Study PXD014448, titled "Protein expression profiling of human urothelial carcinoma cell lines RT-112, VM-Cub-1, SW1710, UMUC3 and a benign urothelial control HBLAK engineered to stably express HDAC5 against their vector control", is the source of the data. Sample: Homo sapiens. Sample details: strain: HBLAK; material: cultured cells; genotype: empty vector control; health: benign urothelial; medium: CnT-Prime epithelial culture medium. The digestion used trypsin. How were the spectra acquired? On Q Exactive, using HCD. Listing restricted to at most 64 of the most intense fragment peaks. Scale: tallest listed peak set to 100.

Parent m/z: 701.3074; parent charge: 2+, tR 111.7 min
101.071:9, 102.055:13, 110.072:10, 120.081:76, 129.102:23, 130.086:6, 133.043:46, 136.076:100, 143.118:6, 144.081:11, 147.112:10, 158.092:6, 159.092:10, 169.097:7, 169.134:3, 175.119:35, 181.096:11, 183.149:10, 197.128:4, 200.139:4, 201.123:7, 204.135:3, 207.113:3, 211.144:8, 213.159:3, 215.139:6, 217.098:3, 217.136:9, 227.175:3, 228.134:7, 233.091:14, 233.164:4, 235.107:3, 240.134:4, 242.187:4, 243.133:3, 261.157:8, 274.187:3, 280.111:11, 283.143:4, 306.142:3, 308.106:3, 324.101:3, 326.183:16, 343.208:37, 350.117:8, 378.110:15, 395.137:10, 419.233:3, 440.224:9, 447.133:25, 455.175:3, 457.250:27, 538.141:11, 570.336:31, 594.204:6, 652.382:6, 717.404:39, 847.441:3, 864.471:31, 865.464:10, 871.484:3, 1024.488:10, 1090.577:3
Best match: C[Pyro-carbamidomethyl]AYC[Carbamidomethyl]FFLNPAR
Est. probability: 0.70
Lower-ranked matches: none
Observed mass: 1400.600 Da
Peak assignments:
  120.081 Imm-F
  133.043 Imm-C(cam)
  136.076 Imm-Y
  158.092 y1-17
  169.097 internal PA
  175.119 y1
  200.139 internal LN-28
  207.113 internal AY-28
  228.134 internal LN
  233.164 internal FL-28
  235.107 internal AY
  261.157 internal FL
  280.111 internal C[Carbamidomethyl]F-28
  308.106 internal C[Carbamidomethyl]F
  324.101 internal YC[Carbamidomethyl]
  326.183 y3-17
  343.208 y3
  350.117 a3
  378.110 b3
  395.137 internal AYC[Carbamidomethyl]
  440.224 y4-17
  455.175 internal C[Carbamidomethyl]FF
  457.250 y4
  538.141 b4
  570.336 y5
  717.404 y6
  847.441 y7-17
  864.471 y7